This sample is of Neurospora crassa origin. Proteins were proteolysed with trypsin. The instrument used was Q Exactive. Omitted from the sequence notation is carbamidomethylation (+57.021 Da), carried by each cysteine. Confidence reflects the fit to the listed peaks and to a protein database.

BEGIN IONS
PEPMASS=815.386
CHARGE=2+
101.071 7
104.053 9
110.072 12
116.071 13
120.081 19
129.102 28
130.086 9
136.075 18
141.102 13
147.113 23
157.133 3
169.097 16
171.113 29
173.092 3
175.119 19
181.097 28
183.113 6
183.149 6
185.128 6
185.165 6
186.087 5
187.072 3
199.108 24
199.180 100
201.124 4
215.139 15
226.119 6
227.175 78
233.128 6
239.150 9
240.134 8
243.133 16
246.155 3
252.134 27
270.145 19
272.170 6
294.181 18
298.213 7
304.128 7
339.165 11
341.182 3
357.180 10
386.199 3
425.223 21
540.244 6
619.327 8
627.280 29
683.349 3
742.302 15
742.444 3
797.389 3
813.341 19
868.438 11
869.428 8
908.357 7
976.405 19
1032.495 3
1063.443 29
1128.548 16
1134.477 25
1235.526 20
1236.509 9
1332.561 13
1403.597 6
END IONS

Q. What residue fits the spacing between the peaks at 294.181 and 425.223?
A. Gap: 131.042 | Match: methionine (M) | Residue mass: 131.040

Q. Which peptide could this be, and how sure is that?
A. LIAPTASYADSDMFK, 90%

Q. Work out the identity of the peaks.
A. 147.113: y1 | 294.181: y2 | 425.223: y3 | 540.244: y4 | 627.280: y5 | 742.302: y6 | 813.341: y7 | 976.405: y8 | 1063.443: y9 | 1134.477: y10 | 1235.526: y11 | 1332.561: y12 | 1403.597: y13 | 227.175: b2 | 298.213: b3 | 129.102: y1-H2O | 130.086: y1-NH3 | 199.180: a2 | 141.102: internal-AP-CO | 157.133: internal-IA-CO | 169.097: internal-AP | 171.113: internal-PT-CO | 173.092: internal-TA | 181.097: internal-PT-H2O | 185.128: internal-IA | 187.072: internal-AD | 199.108: internal-PT | 252.134: internal-APT-H2O | 270.145: internal-APT | 341.182: internal-APTA | 104.053: immonium M | 120.081: immonium F | 136.075: immonium Y

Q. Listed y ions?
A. y1, y2, y3, y4, y5, y6, y7, y8, y9, y10, y11, y12 and y13.